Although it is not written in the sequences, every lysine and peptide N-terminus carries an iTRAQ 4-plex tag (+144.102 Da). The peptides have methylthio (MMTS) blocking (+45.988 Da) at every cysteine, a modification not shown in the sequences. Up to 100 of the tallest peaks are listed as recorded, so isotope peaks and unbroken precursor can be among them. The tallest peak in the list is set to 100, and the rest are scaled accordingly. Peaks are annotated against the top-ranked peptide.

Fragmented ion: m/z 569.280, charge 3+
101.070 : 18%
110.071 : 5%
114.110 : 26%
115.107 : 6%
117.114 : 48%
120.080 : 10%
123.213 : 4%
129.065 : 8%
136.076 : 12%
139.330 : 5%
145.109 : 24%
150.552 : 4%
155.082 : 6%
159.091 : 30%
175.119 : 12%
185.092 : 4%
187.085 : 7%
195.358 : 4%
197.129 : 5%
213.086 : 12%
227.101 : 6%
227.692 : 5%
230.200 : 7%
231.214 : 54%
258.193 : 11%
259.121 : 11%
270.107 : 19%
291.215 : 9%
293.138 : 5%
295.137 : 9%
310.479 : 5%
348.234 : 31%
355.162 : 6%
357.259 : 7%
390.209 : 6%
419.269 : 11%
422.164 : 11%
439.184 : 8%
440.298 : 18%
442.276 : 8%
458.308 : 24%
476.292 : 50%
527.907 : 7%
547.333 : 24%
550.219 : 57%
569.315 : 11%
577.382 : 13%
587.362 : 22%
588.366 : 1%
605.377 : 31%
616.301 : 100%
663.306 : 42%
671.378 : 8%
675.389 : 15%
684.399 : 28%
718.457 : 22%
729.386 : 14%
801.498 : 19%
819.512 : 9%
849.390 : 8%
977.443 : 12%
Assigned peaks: 175.119 is y1+ +R | 390.209 is y3+ +QS | 616.301 is y5+ +PE | 729.386 is y6+ +I | 422.164 is b2+ +CQ | 550.219 is b3+ +Q | 663.306 is b4+ +L | 849.390 is b5+ +W | 977.443 is b6+ +Q | 355.162 is int. PEQ | 101.070 is imm(Q) | 159.091 is imm(W) | 145.109 is tag ion | 114.110 is tag reporter | 115.107 is tag reporter | 117.114 is tag reporter
Candidates, best first:
- CQQLWQIPEQSR: very high, 99%
Mods: only the fixed ones | Share of listed intensity explained: 41% | Cleavages seen: 8 of 11 | Neutral mass: 1704.818 Da
Likely co-fragmented peptide: LVTFLTPDGAAGAGK/3 at m/z 569.33, with 291.215 is y1+ | 348.234 is y2+ | 357.259 is b2+ | 458.308 is b3+ | 476.292 is y4+ | 547.333 is y5+ | 605.377 is b4+ | 675.389 is y7+ | 718.457 is b5+ | 819.512 is b6+

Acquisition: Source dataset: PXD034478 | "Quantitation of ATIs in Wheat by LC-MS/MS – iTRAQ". The study's record names Triticum aestivum and Triticum turgidum subsp. durum. Conditions of this sample: material: wholemeal flour (grain); extract: total extractable protein (50% 1-propanol, Tris-HCl, DTT), tryptic peptides; itraq mix: control cultivar (114, 116) and ATI-silenced line (115, 117). The protein sample was treated with trypsin for digestion. Instrument of acquisition: Q Exactive HF.